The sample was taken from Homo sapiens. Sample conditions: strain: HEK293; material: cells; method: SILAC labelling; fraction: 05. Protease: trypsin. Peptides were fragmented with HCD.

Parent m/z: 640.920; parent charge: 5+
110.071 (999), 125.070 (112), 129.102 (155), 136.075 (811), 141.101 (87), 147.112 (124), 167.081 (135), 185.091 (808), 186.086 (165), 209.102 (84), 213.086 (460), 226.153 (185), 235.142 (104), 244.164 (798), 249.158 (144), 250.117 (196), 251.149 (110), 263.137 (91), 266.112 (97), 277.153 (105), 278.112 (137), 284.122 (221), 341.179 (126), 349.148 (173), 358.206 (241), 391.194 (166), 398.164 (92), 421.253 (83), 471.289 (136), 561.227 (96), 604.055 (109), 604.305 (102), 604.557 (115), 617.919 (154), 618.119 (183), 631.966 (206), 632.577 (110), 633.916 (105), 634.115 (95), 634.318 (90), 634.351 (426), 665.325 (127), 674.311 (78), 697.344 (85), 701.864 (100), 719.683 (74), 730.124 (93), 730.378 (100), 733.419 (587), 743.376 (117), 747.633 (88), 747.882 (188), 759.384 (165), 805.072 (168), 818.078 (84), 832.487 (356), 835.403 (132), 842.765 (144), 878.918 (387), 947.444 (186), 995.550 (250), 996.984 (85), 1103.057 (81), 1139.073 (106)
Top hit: DPANYILHAVLVHSGDNHGGHYVVYLNPK picked at isotope +1
Assignment confidence: highly likely, 90%
Calculated monoisotopic mass: 3198.5999 Da | Intensity explained: 80% | Species: Homo sapiens | Precursor neutral mass: 3199.564 Da (M+1 peak)
Assigned peaks:
  147.112 y(1)
  244.164 y(2)
  358.206 y(3)
  471.289 y(4)
  634.351 y(5)
  733.419 y(6)
  832.487 y(7)
  995.550 y(8)
  835.403 y(15)++
  878.918 y(16)++
  947.444 y(17)++
  631.966 y(17)+++
  996.984 y(18)++
  1103.057 y(20)++
  759.384 y(21)+++
  805.072 y(22)+++
  842.765 y(23)+++
  213.086 b(2)
  284.122 b(3)
  398.164 b(4)
  561.227 b(5)
  674.311 b(6)
  129.102 y(1)-H2O
  226.153 y(2)-H2O
  341.179 y(3)-NH3
  266.112 b(3)-H2O
  185.091 a(2)
  186.086 int. AN
  209.102 int. HA
  235.142 int. YV-CO
  249.158 int. YI-CO
  250.117 int. NY-CO
  251.149 int. LH
  263.137 int. YV
  277.153 int. YI
  278.112 int. NY
  349.148 int. ANY
  391.194 int. NYI
  421.253 int. LHAV
  110.071 Imm-H
  136.075 Imm-Y